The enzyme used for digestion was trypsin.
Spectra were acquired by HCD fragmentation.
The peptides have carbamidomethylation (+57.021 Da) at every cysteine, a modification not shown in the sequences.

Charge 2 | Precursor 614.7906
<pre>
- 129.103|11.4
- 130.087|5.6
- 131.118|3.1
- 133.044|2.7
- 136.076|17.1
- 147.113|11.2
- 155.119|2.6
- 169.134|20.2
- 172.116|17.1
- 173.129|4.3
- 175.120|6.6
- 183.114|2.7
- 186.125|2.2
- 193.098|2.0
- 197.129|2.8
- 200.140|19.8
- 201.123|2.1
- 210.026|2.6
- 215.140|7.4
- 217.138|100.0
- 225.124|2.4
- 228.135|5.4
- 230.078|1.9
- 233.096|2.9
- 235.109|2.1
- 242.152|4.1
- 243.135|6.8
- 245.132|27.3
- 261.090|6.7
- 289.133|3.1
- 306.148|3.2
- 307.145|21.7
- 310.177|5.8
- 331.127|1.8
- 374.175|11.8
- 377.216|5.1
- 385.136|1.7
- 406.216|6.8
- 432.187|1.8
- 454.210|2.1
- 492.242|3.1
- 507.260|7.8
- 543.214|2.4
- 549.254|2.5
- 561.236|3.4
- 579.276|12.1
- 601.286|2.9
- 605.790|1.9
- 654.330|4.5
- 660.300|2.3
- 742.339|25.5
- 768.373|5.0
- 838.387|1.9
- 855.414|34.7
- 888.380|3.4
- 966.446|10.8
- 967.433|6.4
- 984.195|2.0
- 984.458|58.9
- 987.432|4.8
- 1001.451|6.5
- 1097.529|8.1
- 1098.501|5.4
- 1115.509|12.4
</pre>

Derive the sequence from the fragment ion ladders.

The 2+ precursor ion, m/z 614.7906, has neutral mass 1227.567 Da.

The y ladder begins at 19.018 (water plus a proton) and is read from the C-terminus:
y1 147.113: +128.095 = K
y2 307.145: +160.032 = C(+57.02)
y3 406.216: +99.071 = V
y4 507.260: +101.044 = T
y5 654.330: +147.070 = F
y6 768.373: +114.043 = N
y7 855.414: +87.041 = S
y8 984.458: +129.044 = E
y9 1097.529: +113.071 = L/I
Gap between the last y ion and the whole peptide (MH+): 131.04 = M

b series, read from the N-terminus, starting from a proton (1.007):
b2 245.132: +244.125 = possibly F + P, or L/I + M
b3 374.175: +129.043 = E

Match = MLESNFTVCK, mass (calc.) = 1227.563 Da. Note that the steps do not separate L from I.

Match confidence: confident
Ion assignments:
y1: 147.113
y2: 307.145
y3: 406.216
y4: 507.260
y5: 654.330
y6: 768.373
y7: 855.414
y8: 984.458
y9: 1097.529
b2: 245.132
b3: 374.175
y1-H2O: 129.103
y1-NH3: 130.087
y2-H2O: 289.133
y7-NH3: 838.387
y8-H2O: 966.446
a2: 217.138
p-H2O++: 605.790
int(TV-CO): 173.129
int(TV-H2O): 183.114
int(TV): 201.123
int(LE-CO): 215.140
int(LE-H2O): 225.124
int(LE): 243.135
int(ESN): 331.127
imm C(cam): 133.044
Probable second peptide in the scan: IMELYSDTTR (2+, m/z 614.80): y1 175.120, y3 377.216, y4 492.242, y5 579.276, y6 742.339, y9 1115.509